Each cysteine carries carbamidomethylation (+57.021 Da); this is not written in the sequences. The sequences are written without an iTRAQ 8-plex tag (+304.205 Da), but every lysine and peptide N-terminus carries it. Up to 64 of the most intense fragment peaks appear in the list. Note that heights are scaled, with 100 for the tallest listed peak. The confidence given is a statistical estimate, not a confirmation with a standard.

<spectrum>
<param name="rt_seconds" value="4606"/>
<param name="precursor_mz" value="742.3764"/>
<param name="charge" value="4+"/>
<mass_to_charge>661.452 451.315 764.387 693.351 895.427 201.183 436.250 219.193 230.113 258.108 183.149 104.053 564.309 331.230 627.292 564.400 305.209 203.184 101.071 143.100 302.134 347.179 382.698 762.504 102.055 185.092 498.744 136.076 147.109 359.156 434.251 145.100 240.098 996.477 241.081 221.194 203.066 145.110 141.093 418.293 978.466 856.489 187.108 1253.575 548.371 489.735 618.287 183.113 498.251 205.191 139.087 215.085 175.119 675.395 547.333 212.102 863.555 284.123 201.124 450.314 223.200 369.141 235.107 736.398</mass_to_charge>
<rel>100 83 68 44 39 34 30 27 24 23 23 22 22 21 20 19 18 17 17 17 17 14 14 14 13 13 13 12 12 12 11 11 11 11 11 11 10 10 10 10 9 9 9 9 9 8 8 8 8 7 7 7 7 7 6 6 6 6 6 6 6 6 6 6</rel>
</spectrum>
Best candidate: MQEAMTQEVSDVFSDTTTPIK
Conf.: 99%
Not ruled out: nothing close
Molecular formula: C113[13C]14H208N30[15N]2O44S2 | Mass error: -3.7 ppm | Cleavages seen: 11 of 20 | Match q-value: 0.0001 | Source protein: Vinculin (VCL, P18206) | Position in protein: 587-607
What each peak is: [(101.071, "immonium Q"), (102.055, "immonium E"), (104.053, "immonium M"), (187.108, "int VS"), (203.066, "int SD"), (212.102, "int TQ-H2O"), (230.113, "int TQ"), (235.107, "int FS"), (240.098, "int QE-H2O"), (258.108, "int QE"), (284.123, "int VSD-H2O"), (302.134, "int VSD"), (305.209, "tag ion"), (331.230, "y3++"), (359.156, "int TQE"), (436.250, "b1"), (451.315, "y1"), (564.309, "b2"), (564.400, "y2"), (661.452, "y3"), (693.351, "b3"), (736.398, "a4"), (762.504, "y4"), (764.387, "b4"), (895.427, "b5"), (978.466, "b6-H2O"), (996.477, "b6"), (1253.575, "b8")]

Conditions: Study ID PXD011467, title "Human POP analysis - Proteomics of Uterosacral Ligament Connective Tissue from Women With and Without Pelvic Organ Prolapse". Sample: Homo sapiens. The sample: material: uterosacral ligament connective tissue. Protease used: trypsin. MS/MS acquired on Q Exactive.